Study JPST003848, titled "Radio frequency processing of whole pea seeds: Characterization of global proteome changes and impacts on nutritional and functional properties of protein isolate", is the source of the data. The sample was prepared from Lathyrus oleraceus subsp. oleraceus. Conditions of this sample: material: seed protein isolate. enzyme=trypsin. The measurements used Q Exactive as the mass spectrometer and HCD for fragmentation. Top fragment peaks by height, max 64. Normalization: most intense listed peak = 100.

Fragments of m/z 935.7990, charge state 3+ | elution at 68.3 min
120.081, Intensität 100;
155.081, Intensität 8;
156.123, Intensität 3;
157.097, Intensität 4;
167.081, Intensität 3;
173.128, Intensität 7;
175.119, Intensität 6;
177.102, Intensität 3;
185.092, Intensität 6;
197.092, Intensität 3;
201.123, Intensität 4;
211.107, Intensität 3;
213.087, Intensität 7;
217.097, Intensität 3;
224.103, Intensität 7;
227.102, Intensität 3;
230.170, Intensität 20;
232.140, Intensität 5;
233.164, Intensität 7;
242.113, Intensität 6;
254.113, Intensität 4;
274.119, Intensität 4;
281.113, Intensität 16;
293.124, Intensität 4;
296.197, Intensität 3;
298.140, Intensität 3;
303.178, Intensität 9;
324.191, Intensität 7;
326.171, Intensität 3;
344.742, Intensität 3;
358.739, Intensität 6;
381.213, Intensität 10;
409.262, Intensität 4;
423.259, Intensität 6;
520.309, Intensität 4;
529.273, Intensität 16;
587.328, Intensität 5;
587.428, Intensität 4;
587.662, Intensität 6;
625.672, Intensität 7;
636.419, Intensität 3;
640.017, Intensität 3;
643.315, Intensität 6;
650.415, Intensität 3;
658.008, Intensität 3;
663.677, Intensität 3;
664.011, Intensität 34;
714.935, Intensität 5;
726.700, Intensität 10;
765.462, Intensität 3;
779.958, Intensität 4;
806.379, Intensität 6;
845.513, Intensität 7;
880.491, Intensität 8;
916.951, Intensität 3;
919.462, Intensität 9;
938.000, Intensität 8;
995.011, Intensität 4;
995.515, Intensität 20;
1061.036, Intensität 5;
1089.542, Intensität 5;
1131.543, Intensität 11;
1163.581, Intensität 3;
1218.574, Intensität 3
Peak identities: 281.113 y2 +FD, 587.428 b1 +(+229.16)-K(+229.16), 358.739 b2++ +E, 845.513 b3 +E, 423.259 b3++, 650.415 b5++ +PK(+229.16), 714.935 b6++ +E, 880.491 b9++ +ESD, 938.000 b10++ +D, 995.515 b11++ +D, 1061.036 b12++ +M, 1089.542 b13++ +G, 120.081 imm. F, 230.170 intact tag
Proposed peptides:
1. (+229.16)-K(+229.16)EEPK(+229.16)EESDDDMGFSLFD - 99%
Modifications: a TMT 6/10/11-plex tag on the N-terminus, a TMT 6/10/11-plex tag on K1 and a TMT 6/10/11-plex tag on K5; Monoisotopic mass: 2804.3671 Da; Precursor error: +2.9 ppm; Explained intensity: 43%; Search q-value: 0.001; Observed mass: 2804.375 Da; Residues whose order the peaks leave open: P4-K5, E7-D9, F14-L16, F17-D18